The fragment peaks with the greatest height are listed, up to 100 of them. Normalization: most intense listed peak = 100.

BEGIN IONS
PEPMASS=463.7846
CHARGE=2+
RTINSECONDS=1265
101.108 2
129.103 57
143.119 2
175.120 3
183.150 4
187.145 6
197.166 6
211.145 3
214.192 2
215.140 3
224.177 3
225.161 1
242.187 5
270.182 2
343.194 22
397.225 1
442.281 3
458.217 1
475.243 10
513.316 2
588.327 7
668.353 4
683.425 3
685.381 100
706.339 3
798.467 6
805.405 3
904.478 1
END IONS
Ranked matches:
1. KIPLWNR 99%
Modifications: none | Chemical formula: C44H71N13O9 | Theoretical neutral mass: 925.5498 Da | Precursor mass error: +5.3 ppm | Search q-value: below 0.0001 | Protein match: D-lactate dehydrogenase (cytochrome) (DVU_0253, Q72FG1) | Taxon: Nitratidesulfovibrio vulgaris | Order taken from the database: W5-N6
Fragment matches: a1 at 101.11, y1 at 175.12, IP-28 internal at 183.15, IP internal at 211.15, a2 at 214.19, b2-18 at 224.18, b2-17 at 225.16, b2 at 242.19, y5^2+ at 343.19, PLW internal at 397.23, y3-17 at 458.22, y3 at 475.24, y4 at 588.33, y5-17 at 668.35, y5 at 685.38, y6 at 798.47

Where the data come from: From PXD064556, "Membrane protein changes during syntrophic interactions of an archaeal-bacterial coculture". The study covers Nitratidesulfovibrio vulgaris str. Hildenborough and Methanococcus maripaludis S2. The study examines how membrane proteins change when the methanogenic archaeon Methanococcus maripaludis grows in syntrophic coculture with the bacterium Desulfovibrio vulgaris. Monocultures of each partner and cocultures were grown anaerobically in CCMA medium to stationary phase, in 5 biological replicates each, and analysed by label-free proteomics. The sample: material: whole cells; medium: CCMA medium, anaerobic, 37 °C; time: stationary phase. Digestion was done with trypsin. The spectra come from Orbitrap Exploris 480, and fragmentation was by HCD.